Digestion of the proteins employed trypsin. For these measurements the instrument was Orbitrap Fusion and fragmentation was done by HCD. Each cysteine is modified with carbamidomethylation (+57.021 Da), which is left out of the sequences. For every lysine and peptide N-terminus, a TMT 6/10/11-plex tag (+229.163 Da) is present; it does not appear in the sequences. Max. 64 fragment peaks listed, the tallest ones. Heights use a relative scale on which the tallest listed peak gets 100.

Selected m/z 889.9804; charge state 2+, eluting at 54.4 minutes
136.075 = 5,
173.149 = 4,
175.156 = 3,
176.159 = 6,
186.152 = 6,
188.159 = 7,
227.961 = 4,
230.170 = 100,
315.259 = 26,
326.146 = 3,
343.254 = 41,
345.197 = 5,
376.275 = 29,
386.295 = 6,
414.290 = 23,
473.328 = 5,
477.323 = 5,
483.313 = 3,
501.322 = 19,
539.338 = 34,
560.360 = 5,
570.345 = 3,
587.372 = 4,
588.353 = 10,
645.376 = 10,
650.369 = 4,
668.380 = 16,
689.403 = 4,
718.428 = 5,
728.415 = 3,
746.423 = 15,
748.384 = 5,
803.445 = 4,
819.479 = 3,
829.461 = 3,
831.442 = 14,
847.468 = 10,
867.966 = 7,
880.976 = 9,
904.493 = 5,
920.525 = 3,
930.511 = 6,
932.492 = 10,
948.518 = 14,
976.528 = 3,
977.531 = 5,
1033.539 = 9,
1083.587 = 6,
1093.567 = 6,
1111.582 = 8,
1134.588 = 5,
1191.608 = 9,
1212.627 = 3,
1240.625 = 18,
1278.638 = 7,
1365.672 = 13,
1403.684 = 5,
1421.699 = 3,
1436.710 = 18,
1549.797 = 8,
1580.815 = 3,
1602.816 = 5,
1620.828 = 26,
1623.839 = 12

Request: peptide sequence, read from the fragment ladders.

Precursor m/z = 889.9804, charge = 2+, neutral mass = 1777.946 Da.

Beginning at water plus a proton (19.018), read the y ions from the C-terminus:
y1 376.275: +357.257 = K(+229.16)
y2 539.338: +163.063 = Y
y3 668.380: +129.042 = E
y4 831.442: +163.062 = Y
y5 932.492: +101.050 = T
y6 1033.539: +101.047 = T
y7 1134.588: +101.049 = T
y8 1191.608: +57.020 = G
y9 1278.638: +87.030 = S
y10 1365.672: +87.034 = S
y11 1436.710: +71.038 = A
The gap from the last y ion to the whole peptide (MH+) is 342.24, which corresponds to L/I with the terminal +229.16

Reading the b ions from the N-terminus, with a proton (1.007) as the start:
b1 343.254: +342.247 = L/I with the terminal +229.16
b2 414.290: +71.036 = A
b3 501.322: +87.032 = S
b4 588.353: +87.031 = S
b5 645.376: +57.023 = G
b6 746.423: +101.047 = T
b7 847.468: +101.045 = T
b8 948.518: +101.050 = T
b9 1111.582: +163.064 = Y
b10 1240.625: +129.043 = E
b11 1403.684: +163.059 = Y
The whole peptide (MH+ - H2O) lies 357.26 above the last b ion, matching K(+229.16)

The peptide LASSGTTTYEYK is the match, with a theoretical mass of 1777.950 Da. Telling L from I takes more than these masses.

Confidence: 99%
Explained peaks: {"136.075": "imm. Y", "230.170": "whole tag", "315.259": "a1", "343.254": "b1", "376.275": "y1", "386.295": "a2", "414.290": "b2", "473.328": "a3", "483.313": "b3-H2O", "501.322": "b3", "539.338": "y2", "560.360": "a4", "570.345": "b4-H2O", "588.353": "b4", "645.376": "b5", "650.369": "y3-H2O", "668.380": "y3", "718.428": "a6", "728.415": "b6-H2O", "746.423": "b6", "819.479": "a7", "829.461": "b7-H2O", "831.442": "y4", "847.468": "b7", "880.976": "p-H2O 2+", "920.525": "a8", "930.511": "b8-H2O", "932.492": "y5", "948.518": "b8", "1033.539": "y6", "1083.587": "a9", "1093.567": "b9-H2O", "1111.582": "b9", "1134.588": "y7", "1191.608": "y8", "1212.627": "a10", "1240.625": "b10", "1278.638": "y9", "1365.672": "y10", "1403.684": "b11", "1436.710": "y11"}